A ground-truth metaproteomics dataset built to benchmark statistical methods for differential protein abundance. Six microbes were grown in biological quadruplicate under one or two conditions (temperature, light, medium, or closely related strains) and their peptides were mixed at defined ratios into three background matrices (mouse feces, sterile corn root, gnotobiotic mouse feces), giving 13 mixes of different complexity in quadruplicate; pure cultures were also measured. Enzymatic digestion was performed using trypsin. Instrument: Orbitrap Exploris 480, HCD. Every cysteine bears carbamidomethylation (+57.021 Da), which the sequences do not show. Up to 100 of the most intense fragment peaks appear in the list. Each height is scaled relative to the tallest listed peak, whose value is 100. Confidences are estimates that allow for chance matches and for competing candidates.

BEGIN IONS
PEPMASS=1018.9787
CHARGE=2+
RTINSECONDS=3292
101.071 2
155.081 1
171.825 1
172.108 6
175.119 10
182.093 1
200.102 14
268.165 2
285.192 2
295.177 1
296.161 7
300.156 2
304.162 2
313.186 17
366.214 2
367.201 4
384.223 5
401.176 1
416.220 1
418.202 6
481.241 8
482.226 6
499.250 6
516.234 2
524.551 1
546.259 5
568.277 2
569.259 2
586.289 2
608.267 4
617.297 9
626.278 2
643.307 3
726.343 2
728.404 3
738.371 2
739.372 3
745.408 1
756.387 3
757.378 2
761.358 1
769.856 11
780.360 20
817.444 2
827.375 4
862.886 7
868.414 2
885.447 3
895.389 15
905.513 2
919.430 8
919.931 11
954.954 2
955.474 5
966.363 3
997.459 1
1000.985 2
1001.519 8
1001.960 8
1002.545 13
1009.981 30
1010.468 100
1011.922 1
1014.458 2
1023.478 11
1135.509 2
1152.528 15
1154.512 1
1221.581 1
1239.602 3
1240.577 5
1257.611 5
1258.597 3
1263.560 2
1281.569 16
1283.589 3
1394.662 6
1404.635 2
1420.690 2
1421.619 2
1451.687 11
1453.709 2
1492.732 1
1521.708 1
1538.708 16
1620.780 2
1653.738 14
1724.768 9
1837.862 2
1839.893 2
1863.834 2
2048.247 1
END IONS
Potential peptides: {"QALADSGLEEKDYAQNER": "tentative", "QAIADSGLEEKDYAQNER": "tentative"}
The I/L forms fit the peaks equally well.
Explained peaks for the first candidate:
175.119 y1 +R
304.162 y2 +E
418.202 y3 +N
546.259 y4 +Q
617.297 y5 +A
780.360 y6 +Y
895.389 y7 +D
1023.478 y8 +K
1152.528 y9 +E
1281.569 y10 +E
1394.662 y11 +L
1451.687 y12 +G
726.343 y12++
1538.708 y13 +S
769.856 y13++
1653.738 y14 +D
827.375 y14++
1724.768 y15 +A
862.886 y15++
1837.862 y16 +L
919.430 y16++
954.954 y17++ +A
200.102 b2 +QA
313.186 b3 +L
384.223 b4 +A
499.250 b5 +D
586.289 b6 +S
643.307 b7 +G
756.387 b8 +L
885.447 b9 +E
1014.458 b10 +E
1257.611 b12 +KD
401.176 y3-NH3
1135.509 y9-NH3
1263.560 y10-H2O
1521.708 y13-NH3
761.358 y13-NH3++
182.093 b2-H2O
295.177 b3-H2O
296.161 b3-NH3
366.214 b4-H2O
367.201 b4-NH3
481.241 b5-H2O
482.226 b5-NH3
568.277 b6-H2O
569.259 b6-NH3
626.278 b7-NH3
738.371 b8-H2O
739.372 b8-NH3
868.414 b9-NH3
997.459 b10-NH3
1239.602 b12-H2O
1240.577 b12-NH3
101.071 a1
172.108 a2
285.192 a3
1009.981 precursor-H2O++
1010.468 precursor-NH3++
300.156 int(LAD)
919.931 y16++ isotope